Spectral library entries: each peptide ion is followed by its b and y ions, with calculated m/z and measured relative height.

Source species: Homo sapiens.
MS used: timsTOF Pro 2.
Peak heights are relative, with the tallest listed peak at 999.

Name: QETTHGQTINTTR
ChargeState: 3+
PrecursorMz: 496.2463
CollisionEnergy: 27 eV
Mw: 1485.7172
mz: [491.257, 654.284, 514.268, 679.837, 606.286, 705.389, 890.469, 833.448, 604.341, 377.214, 615.315, 597.263, 564.791, 417.227]
relInt: [999, 490, 483, 483, 476, 450, 443, 437, 430, 318, 265, 258, 93, 66]
ann: ["y4", "b6", "y9++", "y12++", "b11++", "y6", "y8", "y7", "y5", "y3", "y11++", "b5", "y10++", "y7++"]

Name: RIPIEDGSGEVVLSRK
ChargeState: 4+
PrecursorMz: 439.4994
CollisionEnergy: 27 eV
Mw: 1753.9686
mz: [701.467, 573.809, 390.246, 487.785, 503.330, 602.398, 609.372, 270.192, 887.531, 830.509, 303.214, 480.329, 577.296, 974.563, 1031.584, 925.474, 1146.611, 1153.585, 367.245, 638.331]
relInt: [999, 949, 669, 595, 578, 553, 545, 438, 438, 421, 371, 363, 330, 322, 305, 239, 231, 206, 190, 91]
ann: ["y6", "y11++", "y3", "y9++", "y4", "y5", "b5", "b2", "y8", "y7", "y2", "b4", "b11++", "y9", "y10", "b9", "y11", "b11", "b3", "y12++"]

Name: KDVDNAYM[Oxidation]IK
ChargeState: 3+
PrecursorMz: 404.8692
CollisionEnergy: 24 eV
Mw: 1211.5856
mz: [570.296, 343.198, 407.232, 260.197, 641.333, 458.225, 643.305, 755.376, 572.267, 244.129]
relInt: [999, 913, 752, 742, 628, 552, 533, 523, 514, 485]
ann: ["y4", "b3", "y3", "y2", "y5", "b4", "b6", "y6", "b5", "b2"]

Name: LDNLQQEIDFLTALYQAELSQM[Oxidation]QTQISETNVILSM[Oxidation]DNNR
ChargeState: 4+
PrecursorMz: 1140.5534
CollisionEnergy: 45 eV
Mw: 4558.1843
mz: [865.383, 752.299, 978.467, 665.267, 989.979, 1216.584, 1077.536, 646.817, 875.425, 1063.496, 1292.105, 518.232, 343.161, 584.304, 403.205, 841.405, 811.396, 1069.516, 539.271, 489.737, 1292.626, 954.489, 456.245, 1227.584, 1473.184, 754.854, 1191.579, 1421.669, 712.362, 1329.668, 1565.245, 1327.623, 1615.769, 1171.042, 1501.753, 1508.701, 1391.653, 1127.526, 1430.716]
relInt: [999, 687, 494, 352, 308, 298, 281, 274, 274, 274, 274, 264, 261, 261, 257, 254, 247, 244, 237, 227, 224, 220, 213, 210, 210, 203, 203, 203, 193, 176, 173, 166, 152, 149, 135, 125, 105, 102, 91]
ann: ["y7", "y6", "y8", "y5", "y17++", "b10", "y9", "y11++", "y15++", "y18++", "y22++", "y4", "b3", "b5", "y3", "b7", "y14++", "b9", "y9++", "y8++", "y11", "b8", "b4", "y21++", "y25++", "y13++", "y10", "y12", "b6", "b11", "y27++", "y23++", "y28++", "y20++", "b13", "y13", "y24++", "y19++", "b12"]

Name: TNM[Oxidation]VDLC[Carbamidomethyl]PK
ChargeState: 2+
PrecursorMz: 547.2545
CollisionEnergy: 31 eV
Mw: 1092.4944
mz: [731.376, 404.196, 517.280, 632.307, 878.411, 462.202, 992.454]
relInt: [999, 570, 518, 496, 370, 311, 215]
ann: ["y6", "y3", "y4", "y5", "y7", "b4", "y8"]

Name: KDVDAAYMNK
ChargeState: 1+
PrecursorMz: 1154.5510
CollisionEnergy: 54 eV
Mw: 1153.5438
mz: [911.429, 555.260, 600.299, 697.334, 1008.445, 763.362, 1026.456, 894.403]
relInt: [999, 975, 901, 779, 743, 682, 609, 524]
ann: ["y8", "y4", "b6", "y6", "b9", "b7", "y9", "b8"]

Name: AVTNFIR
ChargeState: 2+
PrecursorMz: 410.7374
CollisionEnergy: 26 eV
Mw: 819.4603
mz: [650.362, 435.271, 549.314, 749.430, 288.203, 533.272]
relInt: [999, 640, 480, 237, 210, 132]
ann: ["y5", "y3", "y4", "y6", "y2", "b5"]

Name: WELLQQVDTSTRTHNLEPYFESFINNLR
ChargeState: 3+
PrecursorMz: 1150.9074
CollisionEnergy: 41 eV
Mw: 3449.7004
mz: [1026.511, 1220.106, 1012.510, 961.990, 1327.154, 1525.238, 1139.584, 700.354, 429.213, 542.297, 1455.213, 1391.183, 897.483]
relInt: [999, 856, 816, 652, 581, 550, 469, 367, 316, 316, 316, 224, 112]
ann: ["b17++", "y20++", "b8", "b16++", "y22++", "b25++", "y9", "y11++", "b3", "b4", "y24++", "y23++", "b7"]